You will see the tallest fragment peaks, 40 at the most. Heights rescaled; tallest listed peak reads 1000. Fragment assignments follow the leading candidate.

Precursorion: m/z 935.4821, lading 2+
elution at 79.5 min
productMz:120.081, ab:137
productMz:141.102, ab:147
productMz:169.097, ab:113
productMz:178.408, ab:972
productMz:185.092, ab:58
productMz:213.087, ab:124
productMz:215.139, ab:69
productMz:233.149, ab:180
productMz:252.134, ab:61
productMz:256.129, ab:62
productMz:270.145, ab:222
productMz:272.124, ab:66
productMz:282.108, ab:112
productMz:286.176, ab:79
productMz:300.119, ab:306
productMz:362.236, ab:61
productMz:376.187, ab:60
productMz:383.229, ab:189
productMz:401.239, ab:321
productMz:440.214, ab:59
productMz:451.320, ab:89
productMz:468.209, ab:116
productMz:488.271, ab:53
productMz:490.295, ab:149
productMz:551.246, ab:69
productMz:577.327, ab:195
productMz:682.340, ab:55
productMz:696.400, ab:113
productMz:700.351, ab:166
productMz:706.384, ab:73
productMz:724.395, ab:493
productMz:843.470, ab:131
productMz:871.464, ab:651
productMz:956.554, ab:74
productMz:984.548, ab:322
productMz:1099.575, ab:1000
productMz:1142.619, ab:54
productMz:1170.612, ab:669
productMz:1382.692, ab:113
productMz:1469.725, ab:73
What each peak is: [(233.149, "y_2 +TL"), (401.239, "y_4 +PA"), (488.271, "y_5 +S"), (700.351, "y_7 +PD"), (362.236, "b_1 +(tmtpro)-G"), (490.295, "b_2 +Q"), (577.327, "b_3 +S"), (724.395, "b_4 +F"), (871.464, "b_5 +F"), (984.548, "b_6 +I"), (1099.575, "b_7 +D"), (1170.612, "b_8 +A"), (1382.692, "b_10 +PD"), (1469.725, "b_11 +S"), (215.139, "y_2-H2O"), (286.176, "y_3-H2O"), (383.229, "y_4-H2O"), (682.340, "y_7-H2O"), (706.384, "b_4-H2O"), (696.400, "a_4"), (843.470, "a_5"), (956.554, "a_6"), (1142.619, "a_8"), (141.102, "int(AP-CO)"), (169.097, "int(AP)"), (185.092, "int(SP)"), (213.087, "int(PD)"), (252.134, "int(PAT-H2O)"), (256.129, "int(SPA)"), (270.145, "int(PAT)"), (282.108, "int(PDS-H2O)"), (300.119, "int(PDS)"), (376.187, "int(FID)"), (468.209, "int(PDSPA)"), (120.081, "imm F")]
Candidates, best first: {"(tmtpro)-GQSFFIDAPDSPATL": "99%"}
Chemical formula: C79[13C]7H129N17[15N]2O27 | Monoisotopic mass: 1868.9481 Da | Error: +0.8 ppm | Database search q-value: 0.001 | Protein match: Cytosolic Fe-S cluster assembly factor NUBP1 (NUBP1, P53384) | Organism: Homo sapiens

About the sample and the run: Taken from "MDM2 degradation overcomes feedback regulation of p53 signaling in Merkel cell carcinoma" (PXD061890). The biological material was derived from Homo sapiens. Digestion enzyme: trypsin. MS2 spectra: HCD, acquired on Orbitrap Fusion Lumos.